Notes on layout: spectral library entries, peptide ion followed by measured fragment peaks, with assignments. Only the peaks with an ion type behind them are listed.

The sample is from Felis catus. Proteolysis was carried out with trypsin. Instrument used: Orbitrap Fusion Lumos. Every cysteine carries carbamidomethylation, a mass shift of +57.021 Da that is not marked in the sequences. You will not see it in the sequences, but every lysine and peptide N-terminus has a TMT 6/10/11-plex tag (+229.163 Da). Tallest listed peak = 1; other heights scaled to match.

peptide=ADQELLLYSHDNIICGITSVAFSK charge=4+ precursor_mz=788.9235
[110.071,0.154] (imm(H))
[120.081,0.191] (imm(F))
[133.043,0.059] (imm(C(cam)))
[136.075,0.180] (imm(Y))
[230.170,0.394] (whole tag)
[376.276,0.689] (y1)
[416.233,0.056] (b2)
[463.308,0.385] (y2)
[610.376,0.466] (y3)
[663.405,0.066] (y4-H2O)
[681.413,0.649] (y4)
[757.889,0.240] (b11^2+)
[780.488,0.106] (y5)
[786.420,0.142] (b5)
[814.911,0.978] (b12^2+)
[867.516,0.084] (y6)
[871.451,1.000] (b13^2+)
[899.502,0.217] (b6)
[927.993,0.441] (b14^2+)
[1008.010,0.145] (b15^2+)
[1012.583,0.192] (b7)
[1036.519,0.292] (b16^2+)
[1175.643,0.102] (b8)
Match confidence: 99%

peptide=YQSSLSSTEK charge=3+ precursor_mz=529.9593
[101.071,0.036] (imm(Q))
[136.076,0.630] (imm(Y))
[230.170,0.607] (whole tag)
[376.276,1.000] (y1)
[487.307,0.090] (y2-H2O)
[505.319,0.497] (y2)
[521.288,0.100] (b2)
[590.316,0.077] (b3-H2O)
[606.366,0.175] (y3)
[608.326,0.190] (b3)
[677.347,0.288] (b4-H2O)
[693.398,0.186] (y4)
[695.356,0.560] (b4)
[780.432,0.307] (y5)
[808.443,0.184] (b5)
[877.468,0.098] (b6-H2O)
[895.464,0.081] (b6)
Match confidence: 99%

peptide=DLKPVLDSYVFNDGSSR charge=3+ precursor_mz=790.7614
[120.081,0.280] (imm(F))
[136.075,0.125] (imm(Y))
[175.119,0.178] (y1)
[197.129,0.179] (int PV)
[230.170,1.000] (whole tag)
[345.197,0.234] (b1)
[406.204,0.812] (y4)
[408.273,0.523] (b3^2+)
[506.332,0.210] (b5^2+)
[562.875,0.393] (b6^2+)
[620.389,0.855] (b7^2+)
[663.905,0.272] (b8^2+)
[745.438,0.490] (b9^2+)
[782.339,0.283] (y7)
[881.411,0.372] (y8)
[1013.544,0.275] (y16^2+)
[1131.505,0.581] (y10)
[1246.531,0.301] (y11)
[1359.614,0.199] (y12)
[1555.730,0.485] (y14)
Match confidence: 99%

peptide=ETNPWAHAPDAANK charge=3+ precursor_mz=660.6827
[110.071,0.509] (imm(H))
[181.108,0.107] (int AH-CO)
[209.102,0.139] (int AH)
[230.170,0.229] (whole tag)
[280.141,0.067] (int AHA)
[284.124,0.072] (int APD)
[376.276,0.192] (y1)
[422.739,0.082] (y6^2+)
[490.317,0.103] (y2)
[533.269,0.324] (b7^2+)
[561.355,0.172] (y3)
[568.787,0.185] (b8^2+)
[574.302,0.420] (b3)
[632.393,0.287] (y4)
[829.441,0.105] (a5)
[844.471,1.000] (y6)
[857.437,0.223] (b5)
[900.476,0.098] (a6)
[915.507,0.179] (y7)
[928.471,0.852] (b6)
Match confidence: 99%